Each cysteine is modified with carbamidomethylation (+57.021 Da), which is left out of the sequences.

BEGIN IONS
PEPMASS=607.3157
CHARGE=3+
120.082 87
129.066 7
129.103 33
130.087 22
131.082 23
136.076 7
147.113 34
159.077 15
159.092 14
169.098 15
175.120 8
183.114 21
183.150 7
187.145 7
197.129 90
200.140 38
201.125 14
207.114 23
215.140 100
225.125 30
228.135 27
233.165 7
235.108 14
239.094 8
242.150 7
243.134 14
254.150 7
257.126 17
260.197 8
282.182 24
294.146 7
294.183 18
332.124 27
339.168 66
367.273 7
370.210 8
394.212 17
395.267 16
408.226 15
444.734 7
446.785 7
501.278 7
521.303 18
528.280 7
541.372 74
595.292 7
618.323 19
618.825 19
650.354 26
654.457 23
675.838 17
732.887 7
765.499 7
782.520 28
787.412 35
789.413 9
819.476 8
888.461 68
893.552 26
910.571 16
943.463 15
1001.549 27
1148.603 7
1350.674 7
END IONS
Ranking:
1. ELNLDSFITHELNFK (very high, 99%)
Modified residues: none | Molecular formula: C83H126N20O26 | Calculated mass: 1818.9152 Da | Mass error: +5.5 ppm | Share of listed intensity explained: 58% | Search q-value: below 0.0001 | Observed mass: 1818.925 Da | Residues whose order the peaks leave open: E1-L2, N3-L4
Explained peaks: 120.082 [F immonium]; 129.103 [y1-H2O]; 130.087 [y1-NH3]; 147.113 [y1]; 200.140 [internal LN-CO]; 207.114 [internal SF-CO]; 215.140 [a2]; 225.125 [b2-H2O]; 228.135 [internal LN]; 235.108 [internal SF]; 243.134 [b2]; 294.183 [y2]; 339.168 [b3-H2O]; 394.212 [y6^2+]; 408.226 [y3]; 444.734 [y7^2+]; 501.278 [y8^2+]; 521.303 [y4]; 618.323 [y10^2+]; 618.825 [y10^2+ isotope]; 650.354 [y5]; 675.838 [y11^2+]; 787.412 [y6]; 789.413 [y13^2+]; 888.461 [y7]; 1001.549 [y8]; 1148.603 [y9]; 1350.674 [y11]

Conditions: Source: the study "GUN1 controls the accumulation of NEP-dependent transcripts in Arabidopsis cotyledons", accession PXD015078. Material from Arabidopsis thaliana was analysed. Sample details: strain: Col-0; genotype: wild type; material: seedlings (cotyledons); treatment: none (no lincomycin); time: 6 days after sowing; extract: soluble protein fraction. Proteolytic enzyme: trypsin. Instrument for these spectra: Q Exactive.